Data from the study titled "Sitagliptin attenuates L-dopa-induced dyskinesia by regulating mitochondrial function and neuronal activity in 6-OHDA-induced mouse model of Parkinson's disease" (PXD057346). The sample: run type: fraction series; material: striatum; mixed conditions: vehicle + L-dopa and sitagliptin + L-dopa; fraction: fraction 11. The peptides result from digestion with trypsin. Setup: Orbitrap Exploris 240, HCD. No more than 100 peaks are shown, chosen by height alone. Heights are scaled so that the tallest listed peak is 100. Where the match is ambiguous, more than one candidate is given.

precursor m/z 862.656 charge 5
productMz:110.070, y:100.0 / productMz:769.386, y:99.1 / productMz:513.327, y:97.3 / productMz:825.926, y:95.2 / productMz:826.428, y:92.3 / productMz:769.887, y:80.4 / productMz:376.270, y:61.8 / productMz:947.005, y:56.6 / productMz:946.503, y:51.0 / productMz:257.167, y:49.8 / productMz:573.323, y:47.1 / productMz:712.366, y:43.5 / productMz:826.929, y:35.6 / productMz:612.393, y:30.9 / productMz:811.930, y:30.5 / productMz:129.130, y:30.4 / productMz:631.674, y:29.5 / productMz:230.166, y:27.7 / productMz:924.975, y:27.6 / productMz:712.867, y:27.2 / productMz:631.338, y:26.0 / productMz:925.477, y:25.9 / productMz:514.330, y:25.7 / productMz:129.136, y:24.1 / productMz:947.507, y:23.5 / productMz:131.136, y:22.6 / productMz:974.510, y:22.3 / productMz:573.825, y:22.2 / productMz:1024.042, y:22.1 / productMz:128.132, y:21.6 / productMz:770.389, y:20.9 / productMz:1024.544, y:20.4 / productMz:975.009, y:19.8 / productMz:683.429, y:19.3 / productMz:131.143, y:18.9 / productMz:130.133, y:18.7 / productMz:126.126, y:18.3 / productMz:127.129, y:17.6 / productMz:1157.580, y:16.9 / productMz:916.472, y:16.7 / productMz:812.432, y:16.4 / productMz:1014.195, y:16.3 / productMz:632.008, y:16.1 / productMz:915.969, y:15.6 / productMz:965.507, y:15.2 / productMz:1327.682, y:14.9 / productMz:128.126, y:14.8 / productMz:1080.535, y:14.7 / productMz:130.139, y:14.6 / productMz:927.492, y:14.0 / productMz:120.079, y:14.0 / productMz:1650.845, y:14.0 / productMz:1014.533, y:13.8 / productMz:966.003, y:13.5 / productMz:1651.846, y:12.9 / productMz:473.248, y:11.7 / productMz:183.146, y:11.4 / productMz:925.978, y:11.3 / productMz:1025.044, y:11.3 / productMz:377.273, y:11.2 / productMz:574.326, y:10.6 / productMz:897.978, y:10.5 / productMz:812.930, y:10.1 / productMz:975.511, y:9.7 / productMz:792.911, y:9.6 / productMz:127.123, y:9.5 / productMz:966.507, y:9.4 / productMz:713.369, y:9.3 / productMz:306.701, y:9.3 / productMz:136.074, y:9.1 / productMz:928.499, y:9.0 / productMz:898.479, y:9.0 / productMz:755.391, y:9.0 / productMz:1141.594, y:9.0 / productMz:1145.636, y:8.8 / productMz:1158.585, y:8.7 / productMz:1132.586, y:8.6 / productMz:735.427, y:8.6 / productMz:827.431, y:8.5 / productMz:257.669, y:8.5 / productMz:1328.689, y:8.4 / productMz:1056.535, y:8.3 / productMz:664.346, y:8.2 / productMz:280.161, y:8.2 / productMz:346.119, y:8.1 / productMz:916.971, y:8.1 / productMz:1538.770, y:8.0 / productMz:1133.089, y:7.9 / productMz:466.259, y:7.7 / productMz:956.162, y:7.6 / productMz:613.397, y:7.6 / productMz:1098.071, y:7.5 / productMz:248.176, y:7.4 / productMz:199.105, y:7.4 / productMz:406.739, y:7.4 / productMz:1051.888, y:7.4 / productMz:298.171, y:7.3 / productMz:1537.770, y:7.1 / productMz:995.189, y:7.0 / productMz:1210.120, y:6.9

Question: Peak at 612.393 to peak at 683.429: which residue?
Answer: For a gap of 71.036, the match is alanine (A), with residue mass 71.037.

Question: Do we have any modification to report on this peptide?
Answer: Yes, a TMT 6/10/11-plex tag on the N-terminus, a TMT 6/10/11-plex tag on K4 and a TMT 6/10/11-plex tag on K33.

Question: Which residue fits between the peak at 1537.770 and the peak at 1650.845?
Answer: A difference of 113.075 is observed; it matches leucine or isoleucine (L/I), residue mass 113.084.

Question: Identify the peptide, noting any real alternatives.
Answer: (+229.16)-QDSK(+229.16)LDYDNIPTVVFSHPPIGTVGLTEDEAVHK(+229.16)
Chance of being right: 0.98

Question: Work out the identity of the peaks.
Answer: H immonium = 110.070, b9++ = 769.386, y2 = 513.327, b10++ = 825.926, b10++ iso1 = 826.428, b9++ iso1 = 769.887, y1 = 376.270, y16++ iso1 = 947.005, y16++ = 946.503, y2++ = 257.167, b6++ = 573.323, b8++ = 712.366, b10++ iso2 = 826.929, y3 = 612.393, reporter = 129.130, y16+++ iso1 = 631.674, cleaved tag = 230.166, b12++ = 924.975, b8++ iso1 = 712.867, y16+++ = 631.338, b12++ iso1 = 925.477, y2 iso1 = 514.330, reporter = 129.136, y16++ iso2 = 947.507, reporter = 131.136, b13++ = 974.510, b6++ iso1 = 573.825, b14++ = 1024.042, reporter = 128.132, b9++ iso2 = 770.389, b14++ iso1 = 1024.544, b13++ iso1 = 975.009, y4 = 683.429, reporter = 131.143, reporter = 130.133, reporter = 126.126, reporter = 127.129, y8 = 1157.580, b12-H2O++ iso1 = 916.472, y16+++ iso2 = 632.008, b12-H2O++ = 915.969, b13-H2O++ = 965.507, y10 = 1327.682, reporter = 128.126, reporter = 130.139, y6 = 927.492, F immonium = 120.079, b10 = 1650.845, b13-H2O++ iso1 = 966.003, b10 iso1 = 1651.846, b2 = 473.248, b12++ iso2 = 925.978, b14++ iso2 = 1025.044, y1 iso1 = 377.273, b6++ iso2 = 574.326, y15++ = 897.978, b13++ iso2 = 975.511, y13++ = 792.911, reporter = 127.123, b13-H2O++ iso2 = 966.507, b8++ iso2 = 713.369, y3++ = 306.701, Y immonium = 136.074, y6 iso1 = 928.499, y15++ iso1 = 898.479, y12-H2O++ = 755.391, b6 = 1145.636, y8 iso1 = 1158.585, b10++ iso3 = 827.431, y2++ iso1 = 257.669, y10 iso1 = 1328.689, y7 = 1056.535, y10++ = 664.346, internal PTV-H2O = 280.161, internal TED = 346.119, b12-H2O++ iso2 = 916.971, b9 iso1 = 1538.770, internal PPIGT = 466.259, y3 iso1 = 613.397, internal PT = 199.105, y5++ = 406.739, internal PTV = 298.171, b9 = 1537.770

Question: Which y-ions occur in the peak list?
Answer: y1, y2, y3, y4, y5, y6, y7, y8, y10, y13, y15 and y16.

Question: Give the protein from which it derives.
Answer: Glutathione reductase, mitochondrial (Gsr, P47791), residues 380 to 412.

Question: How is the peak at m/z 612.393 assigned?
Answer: Assignment for m/z 612.393: y3, i.e. the last 3 residues (VHK), charge 1+.